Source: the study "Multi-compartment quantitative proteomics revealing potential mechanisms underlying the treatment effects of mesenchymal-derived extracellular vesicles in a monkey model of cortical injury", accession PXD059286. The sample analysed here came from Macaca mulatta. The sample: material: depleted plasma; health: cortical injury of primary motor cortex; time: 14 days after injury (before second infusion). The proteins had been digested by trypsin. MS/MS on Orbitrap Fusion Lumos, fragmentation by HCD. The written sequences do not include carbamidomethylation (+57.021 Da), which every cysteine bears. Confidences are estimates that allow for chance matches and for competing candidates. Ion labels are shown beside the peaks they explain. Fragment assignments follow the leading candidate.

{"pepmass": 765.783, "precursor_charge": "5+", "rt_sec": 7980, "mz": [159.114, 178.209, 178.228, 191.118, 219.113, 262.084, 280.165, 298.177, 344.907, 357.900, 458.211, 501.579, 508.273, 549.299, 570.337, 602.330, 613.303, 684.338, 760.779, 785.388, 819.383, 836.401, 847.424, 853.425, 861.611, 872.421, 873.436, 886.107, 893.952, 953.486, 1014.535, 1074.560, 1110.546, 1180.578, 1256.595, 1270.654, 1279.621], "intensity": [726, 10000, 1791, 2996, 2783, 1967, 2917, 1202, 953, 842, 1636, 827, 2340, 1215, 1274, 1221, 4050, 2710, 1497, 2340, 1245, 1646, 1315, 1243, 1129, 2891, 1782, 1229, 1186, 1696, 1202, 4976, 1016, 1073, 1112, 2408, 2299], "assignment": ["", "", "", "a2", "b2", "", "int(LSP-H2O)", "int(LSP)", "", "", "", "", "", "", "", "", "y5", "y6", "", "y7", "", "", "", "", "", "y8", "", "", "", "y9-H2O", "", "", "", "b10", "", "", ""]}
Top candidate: FATTFYQHLADSKNDKDNIFLSPLSVSTAFAM(+15.99)TK [60%]; another sequence or form [40%]